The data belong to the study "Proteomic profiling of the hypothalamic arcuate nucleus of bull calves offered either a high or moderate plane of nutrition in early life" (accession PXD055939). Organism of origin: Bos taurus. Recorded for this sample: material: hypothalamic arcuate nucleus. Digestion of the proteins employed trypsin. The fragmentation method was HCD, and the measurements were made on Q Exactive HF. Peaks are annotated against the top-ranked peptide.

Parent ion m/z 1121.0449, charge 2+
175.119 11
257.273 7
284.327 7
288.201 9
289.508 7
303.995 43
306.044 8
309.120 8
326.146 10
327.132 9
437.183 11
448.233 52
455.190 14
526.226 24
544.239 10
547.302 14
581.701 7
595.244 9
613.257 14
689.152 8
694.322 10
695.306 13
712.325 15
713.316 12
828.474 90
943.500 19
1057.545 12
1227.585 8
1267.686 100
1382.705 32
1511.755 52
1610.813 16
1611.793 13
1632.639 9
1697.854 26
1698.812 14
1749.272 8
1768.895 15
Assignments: 175.119 is y1+ +R, 288.201 is y2+ +I, 448.233 is y3+ +C[+57.0215], 547.302 is y4+ +V, 828.474 is y7+ +PAL, 943.500 is y8+ +D, 1057.545 is y9+ +N, 1267.686 is y11+ +PL, 1382.705 is y12+ +D, 1511.755 is y13+ +E, 1610.813 is y14+ +V, 1697.854 is y15+ +S, 1768.895 is y16+ +A, 544.239 is b5+, 327.132 is b3-H2O+, 455.190 is b4-H2O+, 526.226 is b5-H2O+, 613.257 is b6-H2O+, 712.325 is b7-H2O+, 713.316 is b7-NH3+
First choice: ENTQASVEDPLNDPALVC[+57.0215]IR
Confidence in the match: 99%
Error: +0.4 ppm
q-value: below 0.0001
Protein's organism: Bos taurus
Precursor neutral mass: 2240.075 Da